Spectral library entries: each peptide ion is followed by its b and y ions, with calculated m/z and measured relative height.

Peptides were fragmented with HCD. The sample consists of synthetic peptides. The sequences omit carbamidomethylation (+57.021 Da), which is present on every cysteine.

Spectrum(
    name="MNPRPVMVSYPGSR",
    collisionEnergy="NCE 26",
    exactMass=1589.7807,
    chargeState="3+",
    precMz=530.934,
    masses=[175.119, 208.616, 246.091, 290.148, 319.172, 348.187, 413.707, 416.225, 463.241, 498.253, 506.757, 579.289, 624.830, 666.321, 673.356, 695.366, 730.377, 765.389, 826.406, 896.429, 925.475, 995.498, 1012.507, 1092.551, 1175.570],
    heights=[3, 18, 17, 3, 3, 1, 6, 59, 4, 3, 4, 13, 1, 37, 100, 9, 23, 12, 20, 2, 5, 5, 8, 1, 3],
    annotation=["y1", "y4++", "b2", "y5++", "y3", "b6++", "b7++", "y4", "b8++", "y9++", "b9++", "y5", "y11++", "y6", "y12++", "b6", "y13++", "y7", "b7", "y8", "b8", "y9", "b9", "y10", "b10"]
)

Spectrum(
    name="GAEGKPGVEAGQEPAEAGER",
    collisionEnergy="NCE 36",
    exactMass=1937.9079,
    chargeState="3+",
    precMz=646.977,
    masses=[129.066, 175.119, 181.095, 258.108, 315.130, 361.183, 365.180, 413.209, 432.220, 443.225, 561.263, 632.300, 696.367, 729.353, 748.852, 825.410, 841.411, 858.395, 896.447, 953.469, 986.454, 1043.475, 1081.527, 1114.512, 1210.570, 1243.555],
    heights=[16, 9, 1, 6, 4, 7, 18, 1, 23, 3, 16, 19, 7, 100, 2, 10, 3, 14, 5, 7, 3, 5, 4, 3, 2, 2],
    annotation=["b2", "y1", "y3++", "b3", "b4", "y3", "y7++", "b9++", "y4", "b5", "y5", "y6", "b8", "y7", "y15++", "b9", "y17++", "y8", "b10", "b11", "y9", "y10", "b12", "y11", "b13", "y12"]
)

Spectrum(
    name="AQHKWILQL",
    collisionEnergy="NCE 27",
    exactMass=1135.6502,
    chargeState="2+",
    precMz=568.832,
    masses=[132.102, 200.103, 260.160, 337.162, 373.245, 382.714, 439.256, 465.257, 469.285, 503.285, 651.336, 764.420, 800.503, 877.504, 937.562, 1005.563],
    heights=[25, 34, 60, 24, 19, 7, 20, 17, 81, 96, 24, 56, 22, 100, 64, 8],
    annotation=["y1", "b2", "y2", "b3", "y3", "b6++", "b7++", "b4", "y7++", "b8++", "b5", "b6", "y6", "b7", "y7", "b8"]
)

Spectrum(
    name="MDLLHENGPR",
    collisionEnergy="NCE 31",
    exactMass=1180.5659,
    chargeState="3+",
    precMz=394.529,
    masses=[175.119, 247.075, 272.172, 329.193, 355.172, 360.159, 411.714, 443.236, 468.257, 473.243, 525.770, 572.279, 709.338, 822.422],
    heights=[12, 8, 5, 11, 100, 3, 30, 31, 10, 1, 31, 64, 73, 18],
    annotation=["y1", "b2", "y2", "y3", "y6++", "b3", "y7++", "y4", "y8++", "b4", "y9++", "y5", "y6", "y7"]
)